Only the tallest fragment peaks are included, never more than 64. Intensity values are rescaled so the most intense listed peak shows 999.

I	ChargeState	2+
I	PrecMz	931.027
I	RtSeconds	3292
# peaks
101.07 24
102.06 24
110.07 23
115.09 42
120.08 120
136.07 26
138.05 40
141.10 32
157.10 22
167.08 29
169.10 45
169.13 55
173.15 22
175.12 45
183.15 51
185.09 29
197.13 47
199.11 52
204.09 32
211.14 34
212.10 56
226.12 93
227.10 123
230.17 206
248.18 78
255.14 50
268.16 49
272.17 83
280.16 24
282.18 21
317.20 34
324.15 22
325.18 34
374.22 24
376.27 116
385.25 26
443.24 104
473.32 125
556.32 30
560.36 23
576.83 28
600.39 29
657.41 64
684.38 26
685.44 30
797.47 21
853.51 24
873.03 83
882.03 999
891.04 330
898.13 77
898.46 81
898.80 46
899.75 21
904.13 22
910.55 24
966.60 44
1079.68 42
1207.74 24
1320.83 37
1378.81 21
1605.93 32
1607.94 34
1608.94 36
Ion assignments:
y1 +R 175.12
y2 +P 272.17
y3 +L 385.25
y7 853.51
y8 +L 966.60
y9 +I 1079.68
y10 +Q 1207.74
y11 +L 1320.83
b1 +(+229.16)-S 317.20
b2 +G 374.22
y2-NH3 255.14
b3-H3PO4 443.24
b4-H3PO4 556.32
b5-H3PO4 684.38
b6-H3PO4 797.47
b7-H3PO4 910.55
b11-H3PO4 1378.81
parent-H3PO4 2+ 882.03
imm(Q) 101.07
cleaved tag 230.17
Putative IDs:
1) (+229.16)-SGS(+79.97)LQILNQLLLPR (prob. 0.99)
Mods: a TMT 6/10/11-plex tag on the N-terminus and phosphorylation on S3
Calculated mass: 1860.0437 Da
Matched intensity: 44%
Bond coverage: 10 of 13
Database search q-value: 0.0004
Protein match: Methylthioribose-1-phosphate isomerase (mri1, A9JRE2)
Neutral mass: 1860.039 Da
Order not fixed by the main ion series: N8-L11

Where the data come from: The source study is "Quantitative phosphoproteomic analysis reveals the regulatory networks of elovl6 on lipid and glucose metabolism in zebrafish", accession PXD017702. Sample species: Danio rerio. Sample details: material: liver; extract: IMAC phosphopeptide enrichment; tmt mix: wild type and elovl6 knockout livers. Digestion enzyme: trypsin. Fragmentation by HCD; spectra measured on Q Exactive Plus.